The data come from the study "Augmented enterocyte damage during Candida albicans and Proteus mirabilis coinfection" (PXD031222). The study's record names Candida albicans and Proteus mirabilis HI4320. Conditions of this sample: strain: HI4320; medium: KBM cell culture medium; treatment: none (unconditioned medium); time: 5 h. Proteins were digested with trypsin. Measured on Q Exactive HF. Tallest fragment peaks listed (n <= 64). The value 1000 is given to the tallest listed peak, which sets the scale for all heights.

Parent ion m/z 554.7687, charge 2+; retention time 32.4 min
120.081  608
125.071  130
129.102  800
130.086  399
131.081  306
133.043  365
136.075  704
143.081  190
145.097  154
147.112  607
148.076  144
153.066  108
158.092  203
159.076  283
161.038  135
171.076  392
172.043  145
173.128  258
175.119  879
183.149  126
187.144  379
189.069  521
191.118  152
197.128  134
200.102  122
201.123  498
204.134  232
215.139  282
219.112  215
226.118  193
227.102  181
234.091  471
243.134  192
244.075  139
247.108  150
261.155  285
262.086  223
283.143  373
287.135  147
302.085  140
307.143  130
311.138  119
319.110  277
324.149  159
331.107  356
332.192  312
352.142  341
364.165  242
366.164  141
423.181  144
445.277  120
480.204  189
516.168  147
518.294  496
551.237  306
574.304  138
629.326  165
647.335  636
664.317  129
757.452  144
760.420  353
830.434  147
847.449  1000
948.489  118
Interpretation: C(cam)TSIETLER [99%]
Mods: carbamidomethylation on C1; Theoretical neutral mass: 1107.5230 Da; Precursor error: -0.2 ppm; Bond coverage: 6 of 8; Observed mass: 1107.523 Da; Stretches of unproven order: T6-E8
Labelled peaks: {"133.043": "a1+", "158.092": "y1-NH3+", "175.119": "y1+", "234.091": "a2+", "244.075": "b2-H2O+", "262.086": "b2+", "287.135": "y2-NH3+", "331.107": "b3-H2O+", "518.294": "y4+", "629.326": "y5-H2O+", "647.335": "y5+", "760.420": "y6+", "830.434": "y7-NH3+", "847.449": "y7+", "948.489": "y8+"}